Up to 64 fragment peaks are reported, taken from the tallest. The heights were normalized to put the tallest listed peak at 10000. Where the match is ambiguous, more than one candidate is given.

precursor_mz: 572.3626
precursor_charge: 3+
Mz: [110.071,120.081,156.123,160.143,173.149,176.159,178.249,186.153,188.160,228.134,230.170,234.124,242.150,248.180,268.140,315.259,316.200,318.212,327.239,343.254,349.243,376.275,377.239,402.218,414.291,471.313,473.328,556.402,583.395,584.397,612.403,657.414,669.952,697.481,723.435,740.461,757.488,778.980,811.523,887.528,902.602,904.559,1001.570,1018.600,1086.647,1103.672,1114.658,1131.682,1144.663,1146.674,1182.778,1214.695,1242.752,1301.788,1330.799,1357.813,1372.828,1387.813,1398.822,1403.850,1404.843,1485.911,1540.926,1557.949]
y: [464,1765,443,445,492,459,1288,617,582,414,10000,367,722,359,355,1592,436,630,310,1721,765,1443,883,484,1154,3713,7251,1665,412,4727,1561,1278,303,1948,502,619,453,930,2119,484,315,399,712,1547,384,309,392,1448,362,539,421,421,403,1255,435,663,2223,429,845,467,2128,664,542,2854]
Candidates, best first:
* (tmt)-LAGIINFQRPK(tmt) - 0.99
Modified residues: a TMT 6/10/11-plex tag on the N-terminus and a TMT 6/10/11-plex tag on K11; Precursor error: +0.0 ppm; Bond coverage: 10 of 10; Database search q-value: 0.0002; Protein: 26S proteasome non-ATPase regulatory subunit 12 (PSMD12, O00232); Position in protein: 409-419; Measured neutral mass: 1714.066 Da
Fragment annotation: 120.081 -> F immonium, 228.134 -> internal-IN, 230.170 -> whole tag, 242.150 -> internal-AGI, 315.259 -> a(1)+, 343.254 -> b(1)+, 376.275 -> y(1)+, 414.291 -> b(2)+, 471.313 -> b(3)+, 473.328 -> y(2)+, 556.402 -> a(4)+, 584.397 -> b(4)+, 612.403 -> y(3)-NH3+, 697.481 -> b(5)+, 740.461 -> y(4)-NH3+, 757.488 -> y(4)+, 811.523 -> b(6)+, 887.528 -> y(5)-NH3+, 904.559 -> y(5)+, 1001.570 -> y(6)-NH3+, 1018.600 -> y(6)+, 1086.647 -> b(8)+, 1114.658 -> y(7)-NH3+, 1131.682 -> y(7)+, 1242.752 -> b(9)+, 1301.788 -> y(9)+, 1372.828 -> y(10)+

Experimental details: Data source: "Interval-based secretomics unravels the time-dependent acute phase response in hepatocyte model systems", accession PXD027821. The sample under study is from Homo sapiens. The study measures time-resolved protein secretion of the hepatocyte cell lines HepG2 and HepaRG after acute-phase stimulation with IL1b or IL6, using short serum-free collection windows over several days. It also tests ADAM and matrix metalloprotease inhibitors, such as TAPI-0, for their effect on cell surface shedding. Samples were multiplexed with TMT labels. Conditions of this sample: material: secretome (cell culture supernatant). Protease used: trypsin. The peptides were measured on Q Exactive.